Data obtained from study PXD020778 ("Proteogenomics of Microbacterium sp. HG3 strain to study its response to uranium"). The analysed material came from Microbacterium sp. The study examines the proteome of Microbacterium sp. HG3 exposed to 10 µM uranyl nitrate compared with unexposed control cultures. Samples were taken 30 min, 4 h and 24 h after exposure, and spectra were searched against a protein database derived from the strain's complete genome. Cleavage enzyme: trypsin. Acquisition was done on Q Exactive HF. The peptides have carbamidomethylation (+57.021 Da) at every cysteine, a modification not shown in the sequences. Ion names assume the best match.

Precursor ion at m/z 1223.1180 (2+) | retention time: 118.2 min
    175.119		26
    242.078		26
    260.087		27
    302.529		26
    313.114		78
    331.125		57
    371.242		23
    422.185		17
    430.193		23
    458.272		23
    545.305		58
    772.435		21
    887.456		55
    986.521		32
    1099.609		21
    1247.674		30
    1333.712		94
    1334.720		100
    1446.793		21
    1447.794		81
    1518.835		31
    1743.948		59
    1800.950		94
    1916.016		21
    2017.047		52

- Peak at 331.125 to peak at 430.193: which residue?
  The step is 99.068; valine (V) has residue mass 99.068 and matches it.

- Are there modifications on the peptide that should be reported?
  Modifications to report: none.

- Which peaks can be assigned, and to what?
  y1 = 175.119; y3 = 371.242; y4 = 458.272; y5 = 545.305; y7 = 772.435; y8 = 887.456; y9 = 986.521; y10 = 1099.609; y12 = 1333.712; y13 = 1446.793; b3 = 260.087; b4 = 331.125; b5 = 430.193; b3-18 = 242.078; b4-18 = 313.114; y12 isotope = 1334.720

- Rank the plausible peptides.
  {"DGSAVTDGPQALSFLVDQVSSPVR": 0.99}

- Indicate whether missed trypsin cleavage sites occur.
  Zero missed sites.

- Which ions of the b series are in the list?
  b3, b4 and b5.

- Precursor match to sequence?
  +1.3 ppm, based on a calculated m/z of 1223.1164.